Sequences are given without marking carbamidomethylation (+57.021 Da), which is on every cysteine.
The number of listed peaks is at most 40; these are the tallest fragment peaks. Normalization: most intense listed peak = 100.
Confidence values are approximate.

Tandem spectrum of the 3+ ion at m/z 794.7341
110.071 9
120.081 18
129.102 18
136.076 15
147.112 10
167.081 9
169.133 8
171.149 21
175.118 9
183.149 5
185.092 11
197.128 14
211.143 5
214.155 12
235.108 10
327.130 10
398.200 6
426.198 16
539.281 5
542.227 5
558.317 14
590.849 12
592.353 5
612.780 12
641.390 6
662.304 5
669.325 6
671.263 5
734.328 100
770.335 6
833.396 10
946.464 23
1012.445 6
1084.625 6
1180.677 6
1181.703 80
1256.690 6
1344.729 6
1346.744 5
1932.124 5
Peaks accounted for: y1-H2O at 129.10, y1 at 147.11, a2 at 183.15, b2 at 211.14, int. PDN at 327.13, int. PDNV at 426.20, b5 at 539.28, int. PPTMD at 542.23, b12++ at 669.33, y6 at 734.33, y7 at 833.40
Hits: {"IPDNVKPPTMDEVLVPCGSWK": "90%"}
Elemental formula: C106H168N26O32S2; Calculated mass: 2381.1759 Da; Bonds covered: 6 of 20; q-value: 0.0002; Neutral mass: 2381.180 Da; Stretches of unproven order: I1-P2, D3-V5, K6-E12, V13-L14, P16-W20

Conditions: The sample derives from Apis mellifera. Digestion of the proteins employed trypsin. Instrument used: Q Exactive.